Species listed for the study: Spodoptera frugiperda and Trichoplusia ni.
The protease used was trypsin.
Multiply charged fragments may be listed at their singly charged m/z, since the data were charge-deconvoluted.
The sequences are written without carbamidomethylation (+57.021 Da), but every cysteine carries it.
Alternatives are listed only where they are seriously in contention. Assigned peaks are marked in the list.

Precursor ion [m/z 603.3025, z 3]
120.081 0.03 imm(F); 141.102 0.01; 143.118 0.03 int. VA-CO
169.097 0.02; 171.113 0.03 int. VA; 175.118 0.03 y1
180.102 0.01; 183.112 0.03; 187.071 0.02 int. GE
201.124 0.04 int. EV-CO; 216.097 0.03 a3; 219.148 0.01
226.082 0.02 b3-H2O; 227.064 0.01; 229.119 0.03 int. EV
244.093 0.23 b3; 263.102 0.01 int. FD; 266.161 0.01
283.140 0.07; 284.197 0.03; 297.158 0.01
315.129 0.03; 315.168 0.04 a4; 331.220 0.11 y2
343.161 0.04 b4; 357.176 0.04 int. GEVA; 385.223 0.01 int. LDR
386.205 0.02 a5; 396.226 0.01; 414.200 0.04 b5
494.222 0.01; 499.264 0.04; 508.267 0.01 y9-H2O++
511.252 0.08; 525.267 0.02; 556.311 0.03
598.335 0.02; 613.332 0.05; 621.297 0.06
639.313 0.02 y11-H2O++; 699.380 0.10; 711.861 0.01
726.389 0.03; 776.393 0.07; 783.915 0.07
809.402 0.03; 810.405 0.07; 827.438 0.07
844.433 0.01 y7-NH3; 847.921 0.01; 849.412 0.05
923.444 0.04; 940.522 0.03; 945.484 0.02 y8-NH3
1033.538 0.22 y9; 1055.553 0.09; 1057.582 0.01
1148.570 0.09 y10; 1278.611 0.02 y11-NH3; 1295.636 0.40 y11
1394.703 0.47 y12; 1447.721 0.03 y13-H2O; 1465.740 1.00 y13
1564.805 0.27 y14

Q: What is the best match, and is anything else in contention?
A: GGEVAVFDATNSTLDRR
Assignment confidence: 99%

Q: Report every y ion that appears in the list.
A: y1, y2, y9, y10, y11, y12, y13 and y14.

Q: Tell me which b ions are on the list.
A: b3, b4 and b5.